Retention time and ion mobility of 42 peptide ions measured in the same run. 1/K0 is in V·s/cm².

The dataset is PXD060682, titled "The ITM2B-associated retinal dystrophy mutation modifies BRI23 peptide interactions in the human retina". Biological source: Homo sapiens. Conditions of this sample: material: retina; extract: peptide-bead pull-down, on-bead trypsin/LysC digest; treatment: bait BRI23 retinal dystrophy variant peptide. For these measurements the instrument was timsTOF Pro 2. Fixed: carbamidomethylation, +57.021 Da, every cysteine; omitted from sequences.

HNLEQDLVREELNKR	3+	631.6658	22.8	0.905
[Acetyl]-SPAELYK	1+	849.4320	21.1	1.227
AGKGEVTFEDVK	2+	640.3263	13.9	0.941
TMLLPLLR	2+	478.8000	39.6	0.851
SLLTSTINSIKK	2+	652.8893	29.2	1.006
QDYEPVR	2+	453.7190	9.3	0.836
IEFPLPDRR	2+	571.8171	25.7	0.902
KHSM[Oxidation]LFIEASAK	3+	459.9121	13.3	0.804
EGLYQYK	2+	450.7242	13.8	0.807
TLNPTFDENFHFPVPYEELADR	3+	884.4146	40.4	1.010
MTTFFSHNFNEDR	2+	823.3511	26.1	1.087
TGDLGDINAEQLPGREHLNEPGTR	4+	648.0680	23.3	0.936
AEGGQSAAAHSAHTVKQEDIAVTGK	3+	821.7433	9.5	1.030
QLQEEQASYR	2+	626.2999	9.5	0.934
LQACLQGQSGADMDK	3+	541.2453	18.3	0.843
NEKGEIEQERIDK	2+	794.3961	7.9	1.019
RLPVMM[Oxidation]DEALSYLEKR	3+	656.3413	40.8	0.933
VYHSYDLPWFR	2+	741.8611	35.0	1.030
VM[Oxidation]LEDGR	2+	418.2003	8.5	0.751
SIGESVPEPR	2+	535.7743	13.7	0.864
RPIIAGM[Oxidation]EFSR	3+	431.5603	24.7	0.759
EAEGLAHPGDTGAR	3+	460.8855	8.0	0.797
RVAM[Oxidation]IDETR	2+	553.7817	10.6	0.893
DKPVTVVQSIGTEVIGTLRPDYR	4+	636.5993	41.0	0.930
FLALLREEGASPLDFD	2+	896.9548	41.2	1.123
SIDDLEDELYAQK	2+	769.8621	31.7	1.045
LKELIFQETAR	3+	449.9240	23.5	0.789
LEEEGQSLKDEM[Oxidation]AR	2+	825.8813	15.0	1.077
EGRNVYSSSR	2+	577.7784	7.1	0.867
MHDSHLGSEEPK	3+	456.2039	6.0	0.800
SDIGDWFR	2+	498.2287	33.0	0.816
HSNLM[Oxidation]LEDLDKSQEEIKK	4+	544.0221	22.3	0.808
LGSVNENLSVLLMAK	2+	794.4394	39.3	1.066
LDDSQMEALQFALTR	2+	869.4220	40.6	1.106
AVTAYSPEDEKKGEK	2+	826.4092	7.3	1.056
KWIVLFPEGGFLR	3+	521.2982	41.4	0.826
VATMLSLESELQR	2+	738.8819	34.7	1.028
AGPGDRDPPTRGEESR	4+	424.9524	5.7	0.751
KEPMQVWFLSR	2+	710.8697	34.2	0.996
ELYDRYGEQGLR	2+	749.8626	16.6	1.022
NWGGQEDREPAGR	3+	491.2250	8.8	0.792
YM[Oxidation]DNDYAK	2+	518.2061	9.4	0.883